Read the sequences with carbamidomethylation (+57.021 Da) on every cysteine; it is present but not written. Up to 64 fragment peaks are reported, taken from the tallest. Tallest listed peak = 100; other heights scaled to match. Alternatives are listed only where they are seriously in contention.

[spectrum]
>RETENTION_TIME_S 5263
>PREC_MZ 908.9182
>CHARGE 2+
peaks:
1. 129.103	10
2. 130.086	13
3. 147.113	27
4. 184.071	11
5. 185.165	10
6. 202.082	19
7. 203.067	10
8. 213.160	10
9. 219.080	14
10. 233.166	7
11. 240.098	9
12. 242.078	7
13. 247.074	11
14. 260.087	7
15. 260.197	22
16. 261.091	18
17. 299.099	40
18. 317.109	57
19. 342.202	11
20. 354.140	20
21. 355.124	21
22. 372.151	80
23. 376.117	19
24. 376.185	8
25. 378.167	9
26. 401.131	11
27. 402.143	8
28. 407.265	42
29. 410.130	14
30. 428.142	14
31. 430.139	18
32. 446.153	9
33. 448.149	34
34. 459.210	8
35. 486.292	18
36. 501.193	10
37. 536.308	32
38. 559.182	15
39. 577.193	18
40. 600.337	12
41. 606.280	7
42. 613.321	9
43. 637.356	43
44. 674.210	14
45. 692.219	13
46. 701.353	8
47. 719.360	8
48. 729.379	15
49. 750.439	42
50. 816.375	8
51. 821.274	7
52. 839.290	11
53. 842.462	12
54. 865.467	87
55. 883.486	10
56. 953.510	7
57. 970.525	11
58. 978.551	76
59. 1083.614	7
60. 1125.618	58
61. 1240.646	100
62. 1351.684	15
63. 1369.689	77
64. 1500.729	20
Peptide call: GGSDMEDFLDLTEFLK (very high)
Modifications: none | Precursor error: -1.0 ppm | Share of listed intensity explained: 75% | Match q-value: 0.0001 | From protein: Beta-galactosidase (PSYICH_LOCUS10103, A0A9P0D495)
Fragment assignments: 1240.65 y10, 865.47 y7, 1369.69 y11, 978.55 y8, 1125.62 y9, 317.11 b4, 637.36 y5, 750.44 y6, 407.27 y3, 299.10 b4-H2O, 448.15 b5, 536.31 y4, 147.11 y1, 260.20 y2, 1500.73 y12, 376.12 internal DME, 202.08 b3, 577.19 b6, 430.14 b5-H2O, 261.09 internal ME, 1351.68 y11-H2O, 559.18 b6-H2O, 219.08 internal DM-CO, 674.21 b7-H2O, 130.09 y1-NH3, 692.22 b7, 247.07 internal DM, 342.20 internal LDL, 839.29 b8, 184.07 b3-H2O, 203.07 internal SD, 129.10 y1-H2O, 378.17 internal TEF, 376.19 internal DFL, 459.21 internal DLTE, 821.27 b8-H2O, 242.08 internal GSD-H2O, 260.09 internal GSD

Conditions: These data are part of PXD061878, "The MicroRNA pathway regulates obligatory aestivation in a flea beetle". The sample derives from Psylliodes chrysocephalus. Experimental condition: material: whole body, adult females (pool of 4). Cleavage enzyme: trypsin. Acquisition details: instrument Q Exactive, fragmentation HCD.